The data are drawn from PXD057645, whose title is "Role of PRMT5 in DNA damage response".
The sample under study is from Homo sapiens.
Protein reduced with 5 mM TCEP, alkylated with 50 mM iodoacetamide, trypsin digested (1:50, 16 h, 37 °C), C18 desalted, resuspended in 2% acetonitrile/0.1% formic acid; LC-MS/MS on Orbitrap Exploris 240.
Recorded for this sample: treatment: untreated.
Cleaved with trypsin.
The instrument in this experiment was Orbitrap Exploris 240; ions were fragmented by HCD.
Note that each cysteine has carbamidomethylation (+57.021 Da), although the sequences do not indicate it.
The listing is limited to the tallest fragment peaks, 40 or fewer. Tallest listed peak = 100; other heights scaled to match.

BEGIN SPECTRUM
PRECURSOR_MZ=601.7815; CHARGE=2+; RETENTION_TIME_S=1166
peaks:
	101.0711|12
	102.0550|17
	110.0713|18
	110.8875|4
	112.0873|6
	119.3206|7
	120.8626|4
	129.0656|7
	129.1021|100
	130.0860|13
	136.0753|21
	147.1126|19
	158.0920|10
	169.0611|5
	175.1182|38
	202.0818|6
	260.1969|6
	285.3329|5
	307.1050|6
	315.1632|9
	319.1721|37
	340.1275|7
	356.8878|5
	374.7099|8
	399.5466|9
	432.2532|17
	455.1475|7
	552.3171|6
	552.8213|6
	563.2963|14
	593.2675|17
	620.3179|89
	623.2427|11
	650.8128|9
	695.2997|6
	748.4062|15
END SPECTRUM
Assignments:
101.0711,imm. Q
112.0873,imm. R-NH3
158.0920,y1-NH3
175.1182,y1
319.1721,y3
340.1275,b3
374.7099,y7++
432.2532,y4
455.1475,b4
563.2963,y5
593.2675,precursor-NH3++
620.3179,y6
623.2427,b6-NH3
748.4062,y7
Proposed sequence: (pyro)-QNNDKGMISGR (firm, 99%)
PTMs: cyclisation to pyroglutamate on the N-terminus; Chemical formula: C47H79N17O18S; Matched intensity: 50%; Protein's organism: Homo sapiens; Neutral mass: 1201.548 Da